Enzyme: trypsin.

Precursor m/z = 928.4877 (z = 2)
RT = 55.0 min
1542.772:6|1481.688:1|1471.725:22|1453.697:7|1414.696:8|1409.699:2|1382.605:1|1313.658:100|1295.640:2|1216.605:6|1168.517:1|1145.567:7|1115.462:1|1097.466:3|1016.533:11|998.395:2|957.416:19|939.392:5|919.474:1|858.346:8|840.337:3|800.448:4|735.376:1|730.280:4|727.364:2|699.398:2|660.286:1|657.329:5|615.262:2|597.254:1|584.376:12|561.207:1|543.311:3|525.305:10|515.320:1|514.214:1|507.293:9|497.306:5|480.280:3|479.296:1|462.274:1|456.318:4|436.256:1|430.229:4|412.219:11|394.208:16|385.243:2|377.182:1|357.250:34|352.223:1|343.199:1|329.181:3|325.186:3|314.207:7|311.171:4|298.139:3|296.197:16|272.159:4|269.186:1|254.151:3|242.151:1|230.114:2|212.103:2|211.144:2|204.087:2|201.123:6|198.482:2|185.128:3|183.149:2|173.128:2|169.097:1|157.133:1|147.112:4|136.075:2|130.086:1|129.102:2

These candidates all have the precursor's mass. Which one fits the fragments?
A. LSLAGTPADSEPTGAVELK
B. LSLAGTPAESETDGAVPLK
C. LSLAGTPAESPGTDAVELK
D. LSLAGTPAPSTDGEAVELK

Answer: B

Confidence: 99%
Peak identities:
147.112	y1 +K
357.250	y3 +PL
456.318	y4 +V
584.376	y6 +GA
699.398	y7 +D
800.448	y8 +T
1016.533	y10 +SE
1145.567	y11 +E
1216.605	y12 +A
1313.658	y13 +P
657.329	y13++
1414.696	y14 +T
1471.725	y15 +G
1542.772	y16 +A
201.123	b2 +LS
314.207	b3 +L
385.243	b4 +A
543.311	b6 +GT
129.102	y1-H2O
130.086	y1-NH3
1295.640	y13-H2O
727.364	y15-H2O++
296.197	b3-H2O
525.305	b6-H2O
173.128	a2
515.320	a6
919.474	precursor-H2O++
157.133	internal LA-CO
169.097	internal PA
183.149	internal PL-CO
185.128	internal LA
211.144	internal PL
212.103	internal AGT-H2O
230.114	internal AGT
242.151	internal LAG
254.151	internal SLA-H2O
272.159	internal SLA
298.139	internal PAE
325.186	internal GAVP
329.181	internal SLAG
343.199	internal LAGT
514.214	internal PAESE
615.262	internal PAESET